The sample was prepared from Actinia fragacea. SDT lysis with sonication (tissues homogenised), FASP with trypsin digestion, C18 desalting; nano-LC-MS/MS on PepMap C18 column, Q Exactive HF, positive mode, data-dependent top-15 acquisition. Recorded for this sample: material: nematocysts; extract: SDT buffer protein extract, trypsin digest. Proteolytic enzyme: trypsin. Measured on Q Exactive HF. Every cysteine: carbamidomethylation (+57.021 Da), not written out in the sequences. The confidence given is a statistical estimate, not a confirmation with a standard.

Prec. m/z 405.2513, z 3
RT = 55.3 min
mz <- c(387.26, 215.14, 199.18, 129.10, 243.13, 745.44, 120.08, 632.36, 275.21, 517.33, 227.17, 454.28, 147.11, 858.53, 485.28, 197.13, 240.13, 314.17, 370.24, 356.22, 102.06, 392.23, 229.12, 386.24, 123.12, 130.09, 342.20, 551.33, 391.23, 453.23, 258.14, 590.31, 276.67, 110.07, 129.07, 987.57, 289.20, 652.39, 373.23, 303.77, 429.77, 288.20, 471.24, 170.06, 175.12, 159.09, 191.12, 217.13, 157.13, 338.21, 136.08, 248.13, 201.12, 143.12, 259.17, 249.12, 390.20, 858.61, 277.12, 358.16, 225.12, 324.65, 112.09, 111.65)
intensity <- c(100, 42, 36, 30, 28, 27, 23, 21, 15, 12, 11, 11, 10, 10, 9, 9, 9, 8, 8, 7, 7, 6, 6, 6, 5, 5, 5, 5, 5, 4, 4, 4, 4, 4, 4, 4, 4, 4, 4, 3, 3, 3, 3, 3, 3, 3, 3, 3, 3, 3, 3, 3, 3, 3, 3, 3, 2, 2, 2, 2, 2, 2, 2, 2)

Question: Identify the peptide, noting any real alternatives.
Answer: LLEILDLEKK (confidence 99%)

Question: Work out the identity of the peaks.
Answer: 199.18 -> a_2 | 129.10 -> y_1-H2O | 745.44 -> y_6 | 632.36 -> y_5 | 275.21 -> y_2 | 517.33 -> y_4 | 227.17 -> b_2 | 147.11 -> y_1 | 858.53 -> y_7 | 485.28 -> y_8-H2O^2+ | 356.22 -> b_3 | 102.06 -> immonium E | 386.24 -> y_3-H2O | 130.09 -> y_1-NH3 | 342.20 -> internal ILD | 987.57 -> y_8 | 373.23 -> y_6^2+ | 429.77 -> y_7^2+ | 338.21 -> b_3-H2O | 259.17 -> y_4^2+ | 358.16 -> internal DLE

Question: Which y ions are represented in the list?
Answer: y1, y2, y4, y5, y6, y7 and y8.

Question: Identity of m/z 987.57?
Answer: The peak at m/z 987.57 belongs to y_8, i.e. the last 8 residues (EILDLEKK), charge 1+.

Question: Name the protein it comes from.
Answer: Protein DEK-like (LOC116304107, A0A6P8ITV5, Actinia tenebrosa), residues 187 to 196.